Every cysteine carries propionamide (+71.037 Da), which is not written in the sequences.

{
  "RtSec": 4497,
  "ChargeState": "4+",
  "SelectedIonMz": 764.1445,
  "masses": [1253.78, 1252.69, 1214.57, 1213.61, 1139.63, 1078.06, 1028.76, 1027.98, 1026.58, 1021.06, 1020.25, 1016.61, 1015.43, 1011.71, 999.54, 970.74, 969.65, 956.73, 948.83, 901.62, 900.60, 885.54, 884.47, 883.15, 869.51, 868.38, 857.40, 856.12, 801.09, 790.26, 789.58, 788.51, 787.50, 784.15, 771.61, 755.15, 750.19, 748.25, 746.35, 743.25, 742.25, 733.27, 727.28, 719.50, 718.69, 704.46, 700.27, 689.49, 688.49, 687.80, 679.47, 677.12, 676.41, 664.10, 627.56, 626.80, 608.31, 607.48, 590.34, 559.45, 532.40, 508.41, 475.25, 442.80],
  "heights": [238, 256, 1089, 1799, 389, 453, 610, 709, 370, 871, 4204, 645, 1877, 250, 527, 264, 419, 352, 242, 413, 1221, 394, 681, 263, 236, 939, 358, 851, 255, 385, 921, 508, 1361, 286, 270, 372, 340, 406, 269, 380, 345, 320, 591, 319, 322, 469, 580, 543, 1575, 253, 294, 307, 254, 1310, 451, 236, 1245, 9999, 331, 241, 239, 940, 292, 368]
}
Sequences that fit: {"LPQGVEM[Oxidation]IMPGDNITVEAELIVPIAMEK": 0.60, "LPQGVEMIM[Oxidation]PGDNITVEAELIVPIAMEK": 0.30}
Neutral mass: 3052.549 Da
Ions assigned, taking the likeliest candidate:
* 508.41 = b9^2
* 607.48 = y11^2
* 688.49 = y6
* 689.49 = y6 iso1
* 787.50 = y7
* 788.51 = y7 iso1
* 884.47 = b8
* 900.60 = y8
* 901.62 = y8 iso1
* 1015.43 = b9
* 1016.61 = b9 iso1
* 1020.25 = y19^2
* 1213.61 = y11
* 1214.57 = y11 iso1

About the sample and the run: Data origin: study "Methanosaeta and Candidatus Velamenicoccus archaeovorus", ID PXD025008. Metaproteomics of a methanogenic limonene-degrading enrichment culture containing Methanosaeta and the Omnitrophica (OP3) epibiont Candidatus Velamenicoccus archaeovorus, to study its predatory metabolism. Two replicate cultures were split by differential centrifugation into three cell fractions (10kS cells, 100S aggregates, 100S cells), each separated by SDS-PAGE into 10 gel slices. The sample: run type: fraction series; organism: Methanosaeta and Candidatus Velamenicoccus archaeovorus (enrichment culture); material: cells; medium: methanogenic medium with limonene as carbon source; extract: 10 000 S pellet (10kS cells); fraction: gel slice 02. The protease here was trypsin. The fragmentation method was CID, and the measurements were made on LTQ Orbitrap Velos. Low-resolution MS/MS; allow 0.5 m/z on fragment masses.